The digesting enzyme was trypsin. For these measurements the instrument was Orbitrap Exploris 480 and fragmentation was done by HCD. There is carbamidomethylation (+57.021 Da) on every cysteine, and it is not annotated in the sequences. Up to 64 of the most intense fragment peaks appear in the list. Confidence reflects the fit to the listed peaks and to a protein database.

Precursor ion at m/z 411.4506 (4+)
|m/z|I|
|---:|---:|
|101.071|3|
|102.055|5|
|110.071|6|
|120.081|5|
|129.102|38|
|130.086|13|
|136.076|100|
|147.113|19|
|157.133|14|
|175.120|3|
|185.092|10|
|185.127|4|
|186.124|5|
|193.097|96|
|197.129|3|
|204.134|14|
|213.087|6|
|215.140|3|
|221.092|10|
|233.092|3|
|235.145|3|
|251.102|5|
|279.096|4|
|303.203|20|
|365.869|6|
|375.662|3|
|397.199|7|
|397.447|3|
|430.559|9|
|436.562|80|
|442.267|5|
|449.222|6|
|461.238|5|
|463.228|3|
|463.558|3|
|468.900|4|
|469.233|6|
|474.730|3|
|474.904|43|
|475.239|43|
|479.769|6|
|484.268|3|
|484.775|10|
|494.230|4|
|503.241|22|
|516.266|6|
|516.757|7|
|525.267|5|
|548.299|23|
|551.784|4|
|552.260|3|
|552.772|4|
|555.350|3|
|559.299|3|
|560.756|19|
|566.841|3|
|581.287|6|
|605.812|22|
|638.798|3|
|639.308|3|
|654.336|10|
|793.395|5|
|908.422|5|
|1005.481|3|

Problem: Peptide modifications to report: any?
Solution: Modifications to report: none.

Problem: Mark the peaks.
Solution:
- immonium E, 102.055
- immonium H, 110.071
- y1-H2O, 129.102
- y1-NH3, 130.086
- immonium Y, 136.076
- y1, 147.113
- internal DP-CO, 185.092
- y2-H2O, 186.124
- a2, 193.097
- y2, 204.134
- internal DP, 213.087
- b2, 221.092
- internal YD-CO, 251.102
- internal YD, 279.096
- y3, 303.203
- y10^3, 365.869
- y12^3, 436.562
- y13^3, 474.904
- y13^3 iso1, 475.239
- y9^2, 479.769
- y10^2, 548.299
- y11^2, 605.812
- y12^2, 654.336

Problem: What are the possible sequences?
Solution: GYDPDHERVVGDVGK
Conf.: 0.99

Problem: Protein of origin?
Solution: methylmalonyl-CoA mutase (BT_2090, Q8A5Z6, Bacteroides thetaiotaomicron), residues 118 to 132; number of other genes with the same peptide: 5.

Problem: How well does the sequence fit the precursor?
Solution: Computed m/z 411.4510, giving -0.9 ppm error.

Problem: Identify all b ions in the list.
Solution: b2.